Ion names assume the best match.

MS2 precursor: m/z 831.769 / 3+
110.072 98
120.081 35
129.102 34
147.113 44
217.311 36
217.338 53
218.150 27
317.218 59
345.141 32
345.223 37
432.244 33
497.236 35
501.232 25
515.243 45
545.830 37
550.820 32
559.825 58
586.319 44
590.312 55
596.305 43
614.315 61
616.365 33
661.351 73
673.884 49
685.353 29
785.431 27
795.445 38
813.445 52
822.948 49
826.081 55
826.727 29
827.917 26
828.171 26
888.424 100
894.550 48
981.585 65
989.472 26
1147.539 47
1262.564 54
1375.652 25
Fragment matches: 345.223 is y3, 888.424 is y8, 989.472 is y9, 1147.539 is y11, 1262.564 is y12, 1375.652 is y13, 894.550 is b8, 981.585 is b9, 559.825 is b10++, 616.365 is b11++, 673.884 is b12++, 550.820 is b10-H2O++, 110.072 is imm. H
Candidate peptides:
#1 NILRNALVSHLDGTTPVCEDIGR 0.90
PTMs: none
Molecular formula: C105H177N33O35S
Share of listed intensity explained: 38%
Bond coverage: 8 of 22
Protein: Cytochrome b-c1 complex subunit 1, mitochondrial (Uqcrc1, Q9CZ13)
Protein positions: 393-415
Organism: Mus musculus

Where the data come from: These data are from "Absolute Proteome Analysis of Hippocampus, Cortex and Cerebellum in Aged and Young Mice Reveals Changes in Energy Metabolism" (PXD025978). Sample organism: Mus musculus. Sample details: strain: C57BL/10J; extract: SDS lysate, MED FASP LysC and trypsin digest. Protease: trypsin. Instrument and fragmentation method: Q Exactive HF, HCD.